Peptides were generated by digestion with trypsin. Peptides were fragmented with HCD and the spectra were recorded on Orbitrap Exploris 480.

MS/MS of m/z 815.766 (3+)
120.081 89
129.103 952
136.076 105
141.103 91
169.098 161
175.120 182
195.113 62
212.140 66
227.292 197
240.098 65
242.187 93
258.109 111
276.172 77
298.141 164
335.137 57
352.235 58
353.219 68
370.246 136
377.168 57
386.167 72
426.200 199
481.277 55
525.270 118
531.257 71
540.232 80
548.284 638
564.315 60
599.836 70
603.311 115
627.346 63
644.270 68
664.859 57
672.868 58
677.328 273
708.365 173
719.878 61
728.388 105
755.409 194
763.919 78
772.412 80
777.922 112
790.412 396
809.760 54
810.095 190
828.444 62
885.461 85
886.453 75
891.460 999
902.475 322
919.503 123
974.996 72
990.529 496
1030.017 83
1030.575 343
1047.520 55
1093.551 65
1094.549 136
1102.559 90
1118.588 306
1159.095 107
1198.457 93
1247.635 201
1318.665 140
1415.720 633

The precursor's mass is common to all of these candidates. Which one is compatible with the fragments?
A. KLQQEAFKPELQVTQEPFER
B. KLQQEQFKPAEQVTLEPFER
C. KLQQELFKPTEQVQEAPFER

KLQQEQFKPAEQVTLEPFER (B). For the b and y ions, the match counts are 8 for A, 25 for B and 7 for C.

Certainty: near certain
What each peak is:
  175.120 y1
  548.284 y4
  677.328 y5
  790.412 y6
  891.460 y7
  990.529 y8
  1118.588 y9
  1247.635 y10
  1318.665 y11
  1415.720 y12
  708.365 y12(2+)
  772.412 y13(2+)
  1102.559 y18(2+)
  1159.095 y19(2+)
  242.187 b2
  370.246 b3
  627.346 b5
  755.409 b6
  902.475 b7
  1030.575 b8
  564.315 b9(2+)
  599.836 b10(2+)
  728.388 b12(2+)
  777.922 b13(2+)
  828.444 b14(2+)
  531.257 y4-17
  1030.017 y17-17(2+)
  1093.551 y18-18(2+)
  352.235 b3-18
  353.219 b3-17
  481.277 b4-17
  719.878 b12-17(2+)
  809.760 p-18(3+)
  810.095 p-17(3+)
  141.103 int. PA-28
  169.098 int. PA
  240.098 int. QE-18
  258.109 int. QE
  276.172 int. FK
  298.141 int. PAE
  386.167 int. QQE
  426.200 int. PAEQ
  525.270 int. PAEQV
  120.081 imm F